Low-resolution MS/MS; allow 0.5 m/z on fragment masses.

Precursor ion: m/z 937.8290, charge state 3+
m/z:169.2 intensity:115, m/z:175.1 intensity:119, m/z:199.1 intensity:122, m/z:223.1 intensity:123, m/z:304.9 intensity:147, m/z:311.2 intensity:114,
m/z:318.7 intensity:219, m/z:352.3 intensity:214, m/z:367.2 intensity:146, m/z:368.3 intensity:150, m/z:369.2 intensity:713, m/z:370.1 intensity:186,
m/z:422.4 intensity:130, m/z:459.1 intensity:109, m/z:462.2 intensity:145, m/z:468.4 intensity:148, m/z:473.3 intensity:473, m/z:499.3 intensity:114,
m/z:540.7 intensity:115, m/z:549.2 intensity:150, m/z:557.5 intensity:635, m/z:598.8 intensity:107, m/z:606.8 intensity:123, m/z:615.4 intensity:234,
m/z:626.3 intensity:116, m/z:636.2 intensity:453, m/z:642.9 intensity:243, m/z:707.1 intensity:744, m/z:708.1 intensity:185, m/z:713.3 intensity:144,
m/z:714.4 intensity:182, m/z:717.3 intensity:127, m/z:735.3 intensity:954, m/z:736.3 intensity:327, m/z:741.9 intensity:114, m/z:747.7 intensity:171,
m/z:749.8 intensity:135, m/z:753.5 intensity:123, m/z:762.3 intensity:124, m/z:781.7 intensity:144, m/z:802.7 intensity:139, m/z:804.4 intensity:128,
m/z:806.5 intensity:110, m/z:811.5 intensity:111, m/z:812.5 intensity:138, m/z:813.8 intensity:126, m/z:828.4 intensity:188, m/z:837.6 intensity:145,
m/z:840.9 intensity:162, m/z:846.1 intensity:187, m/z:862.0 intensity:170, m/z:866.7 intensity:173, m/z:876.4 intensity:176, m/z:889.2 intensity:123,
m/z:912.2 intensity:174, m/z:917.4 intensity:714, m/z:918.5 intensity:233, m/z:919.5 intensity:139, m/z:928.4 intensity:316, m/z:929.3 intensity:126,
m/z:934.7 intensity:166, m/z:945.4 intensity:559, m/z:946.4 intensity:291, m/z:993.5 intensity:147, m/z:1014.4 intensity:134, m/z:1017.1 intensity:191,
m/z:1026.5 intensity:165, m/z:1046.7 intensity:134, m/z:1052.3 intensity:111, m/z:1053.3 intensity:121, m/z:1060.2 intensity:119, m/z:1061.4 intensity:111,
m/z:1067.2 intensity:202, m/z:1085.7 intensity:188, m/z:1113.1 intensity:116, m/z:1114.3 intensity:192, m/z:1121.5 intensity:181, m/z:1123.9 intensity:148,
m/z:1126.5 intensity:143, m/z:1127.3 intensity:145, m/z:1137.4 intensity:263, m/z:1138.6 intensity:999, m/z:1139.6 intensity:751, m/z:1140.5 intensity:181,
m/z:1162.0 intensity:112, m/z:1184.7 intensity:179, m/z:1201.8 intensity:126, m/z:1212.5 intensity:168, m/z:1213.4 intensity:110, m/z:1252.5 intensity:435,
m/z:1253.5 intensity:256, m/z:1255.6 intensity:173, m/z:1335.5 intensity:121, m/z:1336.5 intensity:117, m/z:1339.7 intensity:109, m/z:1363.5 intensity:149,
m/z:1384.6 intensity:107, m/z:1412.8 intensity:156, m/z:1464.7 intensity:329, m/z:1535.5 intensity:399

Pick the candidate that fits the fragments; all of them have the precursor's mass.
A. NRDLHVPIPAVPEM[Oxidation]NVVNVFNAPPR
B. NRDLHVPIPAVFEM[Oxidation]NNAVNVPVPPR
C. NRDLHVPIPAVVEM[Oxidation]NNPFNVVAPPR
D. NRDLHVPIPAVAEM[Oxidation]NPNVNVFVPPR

D = NRDLHVPIPAVAEM[Oxidation]NPNVNVFVPPR.

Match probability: 99%
Interpreted peaks: 175.1 = y1 +R, 369.2 = y3 +PP, 468.4 = y4 +V, 615.4 = y5 +F, 714.4 = y6 +V, 828.4 = y7 +N, 1138.6 = y10 +PNV, 1252.5 = y11 +N, 499.3 = b4, 636.2 = b5 +H, 318.7 = b5²⁺, 735.3 = b6 +V, 368.3 = b6²⁺, 945.4 = b8 +PI, 473.3 = b8²⁺, 557.5 = b10²⁺ +PA, 606.8 = b11²⁺ +V, 1412.8 = b13 +AE, 707.1 = b13²⁺, 837.6 = b15²⁺ +M[Oxidation]N, 1121.5 = y10-NH3, 717.3 = b6-H2O, 928.4 = b8-NH3, 804.4 = a7, 917.4 = a8, 370.1 = y3 isotope, 736.3 = b6 isotope, 929.3 = b8-NH3 isotope, 946.4 = b8 isotope, 1139.6 = y10 isotope, 1253.5 = y11 isotope